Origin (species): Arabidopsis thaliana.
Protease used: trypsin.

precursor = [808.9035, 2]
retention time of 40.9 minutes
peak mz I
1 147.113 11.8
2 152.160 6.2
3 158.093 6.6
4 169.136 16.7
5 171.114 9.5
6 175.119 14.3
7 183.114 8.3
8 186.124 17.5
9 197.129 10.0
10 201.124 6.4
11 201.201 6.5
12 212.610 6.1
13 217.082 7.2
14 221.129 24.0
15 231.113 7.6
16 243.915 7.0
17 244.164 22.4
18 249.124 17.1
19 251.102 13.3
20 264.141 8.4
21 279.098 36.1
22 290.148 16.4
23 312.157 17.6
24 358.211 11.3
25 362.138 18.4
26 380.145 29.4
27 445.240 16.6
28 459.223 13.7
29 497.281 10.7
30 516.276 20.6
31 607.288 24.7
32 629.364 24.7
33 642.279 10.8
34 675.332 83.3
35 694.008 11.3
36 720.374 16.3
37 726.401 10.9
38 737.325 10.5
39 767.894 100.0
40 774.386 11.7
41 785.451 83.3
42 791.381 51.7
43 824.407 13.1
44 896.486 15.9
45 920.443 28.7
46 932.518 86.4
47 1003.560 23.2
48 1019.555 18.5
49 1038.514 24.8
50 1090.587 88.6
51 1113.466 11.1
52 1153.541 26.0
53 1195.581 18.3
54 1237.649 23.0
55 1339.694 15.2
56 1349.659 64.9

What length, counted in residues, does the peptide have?
Number of residues: 15.

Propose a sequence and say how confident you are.
YDTFSAFGVIASNPK
Match confidence: 0.99

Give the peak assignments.
147.113 → y1
244.164 → y2
251.102 → a2
279.098 → b2
358.211 → y3
362.138 → b3-H2O
380.145 → b3
445.240 → y4
516.276 → y5
629.364 → y6
785.451 → y8
932.518 → y9
1003.560 → y10
1090.587 → y11
1237.649 → y12

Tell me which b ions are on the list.
b2 and b3.

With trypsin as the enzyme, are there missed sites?
None.

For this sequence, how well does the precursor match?
The mass error is +2.6 ppm, as the calculated m/z is 808.9014.

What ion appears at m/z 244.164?
The peak at m/z 244.164 is assigned to y2, which represents the last 2 residues (PK), charge 1+.